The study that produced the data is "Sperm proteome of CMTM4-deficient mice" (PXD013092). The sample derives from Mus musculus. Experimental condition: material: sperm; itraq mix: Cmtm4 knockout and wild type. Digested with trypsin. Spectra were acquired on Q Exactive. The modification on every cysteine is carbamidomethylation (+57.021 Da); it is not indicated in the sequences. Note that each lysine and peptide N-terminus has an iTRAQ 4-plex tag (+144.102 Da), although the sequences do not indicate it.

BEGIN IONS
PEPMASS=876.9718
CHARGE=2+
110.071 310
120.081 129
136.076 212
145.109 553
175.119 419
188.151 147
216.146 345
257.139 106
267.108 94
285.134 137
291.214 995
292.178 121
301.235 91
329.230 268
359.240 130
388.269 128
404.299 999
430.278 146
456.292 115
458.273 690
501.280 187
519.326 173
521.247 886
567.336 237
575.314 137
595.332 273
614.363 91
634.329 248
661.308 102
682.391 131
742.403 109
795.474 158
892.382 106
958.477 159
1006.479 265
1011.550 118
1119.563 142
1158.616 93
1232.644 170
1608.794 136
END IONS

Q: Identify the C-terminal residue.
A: K (lysine).

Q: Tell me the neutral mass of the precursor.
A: That works out to 1751.929 Da: (m/z − 1.00728) × 2.

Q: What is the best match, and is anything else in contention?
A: ALEHFTDLYDIK - confident

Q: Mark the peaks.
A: immonium H 110.071, immonium F 120.081, immonium Y 136.076, whole tag 145.109, a(1) 188.151, b(1) 216.146, HF-CO internal 257.139, EH internal 267.108, HF internal 285.134, y(1) 291.214, a(2) 301.235, b(2) 329.230, y(2) 404.299, a(3) 430.278, b(3) 458.273, y(3) 519.326, a(4) 567.336, b(4) 595.332, y(4) 682.391, b(5) 742.403, y(5) 795.474, b(7) 958.477, y(7) 1011.550, y(8) 1158.616